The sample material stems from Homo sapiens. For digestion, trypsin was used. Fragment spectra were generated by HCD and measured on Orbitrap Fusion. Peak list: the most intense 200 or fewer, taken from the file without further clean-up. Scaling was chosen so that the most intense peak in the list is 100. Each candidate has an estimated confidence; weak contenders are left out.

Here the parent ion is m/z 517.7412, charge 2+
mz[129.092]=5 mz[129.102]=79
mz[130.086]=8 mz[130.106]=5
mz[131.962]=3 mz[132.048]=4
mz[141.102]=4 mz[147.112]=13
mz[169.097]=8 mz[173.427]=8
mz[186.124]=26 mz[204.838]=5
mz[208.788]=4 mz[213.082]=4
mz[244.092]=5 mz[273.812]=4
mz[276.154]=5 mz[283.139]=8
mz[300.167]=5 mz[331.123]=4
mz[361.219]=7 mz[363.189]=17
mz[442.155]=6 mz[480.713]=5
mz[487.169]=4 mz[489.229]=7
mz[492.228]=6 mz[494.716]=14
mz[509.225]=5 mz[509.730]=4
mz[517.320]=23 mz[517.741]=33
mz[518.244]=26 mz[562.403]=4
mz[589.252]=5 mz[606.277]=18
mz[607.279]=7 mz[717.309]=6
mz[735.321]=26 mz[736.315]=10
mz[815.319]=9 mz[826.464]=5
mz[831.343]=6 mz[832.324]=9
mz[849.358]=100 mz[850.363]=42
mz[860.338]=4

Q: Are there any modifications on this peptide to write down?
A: No modifications to list.

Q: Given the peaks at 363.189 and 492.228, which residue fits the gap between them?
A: The gap comes to 129.039. The residue that fits is glutamate (E), residue mass 129.043.

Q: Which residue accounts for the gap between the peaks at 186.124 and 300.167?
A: Taking the difference yields 114.043, in agreement with asparagine (N), residue mass 114.043.

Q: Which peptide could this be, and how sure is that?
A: GKNENESEK (99%)

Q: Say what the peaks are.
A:
ion	m/z
y1	147.112
y2	276.154
y3	363.189
y4	492.228
y5	606.277
y6	735.321
y7	849.358
y8^2	489.229
b2	186.124
b3	300.167
y1-H2O	129.102
y1-NH3	130.086
y5-NH3	589.252
y6-H2O	717.309
y7-H2O	831.343
y7-NH3	832.324
y8-NH3^2	480.713
b2-NH3	169.097
b3-NH3	283.139
precursor-NH3^2	509.225
precursor^2	517.741
internal-NE	244.092
internal-NES	331.123
y1-H2O isotope	130.106
precursor-NH3^2 isotope	509.730
precursor^2 isotope	518.244
y5 isotope	607.279
y7 isotope	850.363